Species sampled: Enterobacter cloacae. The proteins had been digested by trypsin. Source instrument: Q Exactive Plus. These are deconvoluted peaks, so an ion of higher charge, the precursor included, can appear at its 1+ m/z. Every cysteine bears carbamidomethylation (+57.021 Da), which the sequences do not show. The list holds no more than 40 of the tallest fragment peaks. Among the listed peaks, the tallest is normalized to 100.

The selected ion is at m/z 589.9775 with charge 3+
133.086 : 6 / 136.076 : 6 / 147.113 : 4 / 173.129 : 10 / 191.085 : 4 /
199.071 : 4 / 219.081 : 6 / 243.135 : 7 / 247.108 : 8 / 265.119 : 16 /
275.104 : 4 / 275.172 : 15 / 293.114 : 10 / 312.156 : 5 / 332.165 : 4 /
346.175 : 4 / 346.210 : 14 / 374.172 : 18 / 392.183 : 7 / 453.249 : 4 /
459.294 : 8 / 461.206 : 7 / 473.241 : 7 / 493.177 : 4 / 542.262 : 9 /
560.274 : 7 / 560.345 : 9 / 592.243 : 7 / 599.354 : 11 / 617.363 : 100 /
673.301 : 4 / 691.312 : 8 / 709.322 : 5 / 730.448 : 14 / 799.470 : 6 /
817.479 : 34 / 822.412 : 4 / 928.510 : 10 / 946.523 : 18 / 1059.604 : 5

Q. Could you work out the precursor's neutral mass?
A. Applying (m/z − 1.00728) × 3 yields 1766.911 Da.

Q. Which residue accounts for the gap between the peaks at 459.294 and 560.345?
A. The gap is 101.051, which matches threonine (T), residue mass 101.048.

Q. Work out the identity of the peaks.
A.
147.113: y1
275.172: y3
346.210: y4
459.294: y5
560.345: y6
617.363: y7
730.448: y8
817.479: y9
946.523: y10
1059.604: y11
293.114: b2
392.183: b3
709.322: b6
822.412: b7
599.354: y7-H2O
799.470: y9-H2O
928.510: y10-H2O
275.104: b2-H2O
374.172: b3-H2O
473.241: b4-H2O
560.274: b5-H2O
691.312: b6-H2O
265.119: a2
191.085: int SM-CO
219.081: int SM
243.135: int LE
332.165: int SML
461.206: int SMLE
136.076: Y immonium

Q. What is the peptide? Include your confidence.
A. EYVVSMLESLGTLAGAK [0.99]

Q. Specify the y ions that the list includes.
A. y1, y3, y4, y5, y6, y7, y8, y9, y10 and y11.

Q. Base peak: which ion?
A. The annotation at m/z 617.363 is y7, which stands for the last 7 residues (GTLAGAK), charge 1+.

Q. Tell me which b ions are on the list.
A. b2, b3, b6 and b7.

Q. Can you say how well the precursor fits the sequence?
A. Computed m/z 589.9781, giving -1.0 ppm error.